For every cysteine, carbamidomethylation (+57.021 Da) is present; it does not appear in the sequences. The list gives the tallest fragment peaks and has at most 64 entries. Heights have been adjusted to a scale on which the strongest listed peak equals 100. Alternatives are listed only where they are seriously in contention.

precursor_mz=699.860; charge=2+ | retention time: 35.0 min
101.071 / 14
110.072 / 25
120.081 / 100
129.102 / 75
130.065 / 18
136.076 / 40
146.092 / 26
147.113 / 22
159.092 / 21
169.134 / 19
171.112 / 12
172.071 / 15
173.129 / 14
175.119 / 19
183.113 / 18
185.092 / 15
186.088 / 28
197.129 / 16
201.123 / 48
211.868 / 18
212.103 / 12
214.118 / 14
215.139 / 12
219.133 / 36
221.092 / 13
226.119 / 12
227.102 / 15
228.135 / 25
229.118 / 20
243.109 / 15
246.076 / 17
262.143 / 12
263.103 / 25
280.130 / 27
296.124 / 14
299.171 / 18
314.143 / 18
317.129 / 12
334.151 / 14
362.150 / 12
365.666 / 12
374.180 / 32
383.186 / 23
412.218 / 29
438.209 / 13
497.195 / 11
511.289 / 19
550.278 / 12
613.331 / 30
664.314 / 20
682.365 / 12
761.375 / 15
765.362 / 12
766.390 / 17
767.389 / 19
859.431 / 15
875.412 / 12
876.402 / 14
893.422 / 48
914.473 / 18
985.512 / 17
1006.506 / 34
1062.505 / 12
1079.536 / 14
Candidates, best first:
1) HANLNNTQIINF | high
Modified residues: none
Molecular formula: C61H95N19O19
Monoisotopic mass: 1397.7052 Da
Share of listed intensity explained: 31%
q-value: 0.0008
Taxon: Saccharomyces cerevisiae
Assigned peaks:
101.071 / 14 = Imm-Q
110.072 / 25 = Imm-H
120.081 / 100 = Imm-F
129.102 / 75 = none
130.065 / 18 = none
136.076 / 40 = none
146.092 / 26 = none
147.113 / 22 = none
159.092 / 21 = none
169.134 / 19 = none
171.112 / 12 = none
172.071 / 15 = none
173.129 / 14 = none
175.119 / 19 = none
183.113 / 18 = none
185.092 / 15 = none
186.088 / 28 = none
197.129 / 16 = none
201.123 / 48 = none
211.868 / 18 = none
212.103 / 12 = none
214.118 / 14 = none
215.139 / 12 = none
219.133 / 36 = none
221.092 / 13 = none
226.119 / 12 = none
227.102 / 15 = none
228.135 / 25 = none
229.118 / 20 = none
243.109 / 15 = none
246.076 / 17 = none
262.143 / 12 = none
263.103 / 25 = y(2)-NH3
280.130 / 27 = y(2)
296.124 / 14 = none
299.171 / 18 = internal ANL
314.143 / 18 = none
317.129 / 12 = none
334.151 / 14 = none
362.150 / 12 = none
365.666 / 12 = none
374.180 / 32 = b(7)-H2O++
383.186 / 23 = b(7)++
412.218 / 29 = none
438.209 / 13 = b(8)-H2O++
497.195 / 11 = none
511.289 / 19 = none
550.278 / 12 = b(5)
613.331 / 30 = none
664.314 / 20 = b(6)
682.365 / 12 = none
761.375 / 15 = none
765.362 / 12 = b(7)
766.390 / 17 = none
767.389 / 19 = none
859.431 / 15 = none
875.412 / 12 = b(8)-H2O
876.402 / 14 = b(8)-NH3
893.422 / 48 = b(8)
914.473 / 18 = none
985.512 / 17 = none
1006.506 / 34 = b(9)
1062.505 / 12 = none
1079.536 / 14 = none

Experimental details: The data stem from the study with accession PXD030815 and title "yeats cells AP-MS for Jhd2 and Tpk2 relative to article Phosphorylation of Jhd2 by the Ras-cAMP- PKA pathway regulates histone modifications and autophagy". The sample was sourced from Saccharomyces cerevisiae. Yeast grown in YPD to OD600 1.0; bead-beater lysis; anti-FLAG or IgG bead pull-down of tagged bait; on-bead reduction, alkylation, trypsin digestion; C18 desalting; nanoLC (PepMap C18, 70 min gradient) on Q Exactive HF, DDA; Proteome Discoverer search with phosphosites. Sample details: material: affinity-purified protein complexes from cell lysate; medium: YPD rich medium; time: grown to OD600 1.0; extract: anti-FLAG or IgG bead affinity purification, on-bead trypsin digest. Protein cleavage by trypsin. The fragmentation method was HCD, and the measurements were made on Q Exactive HF.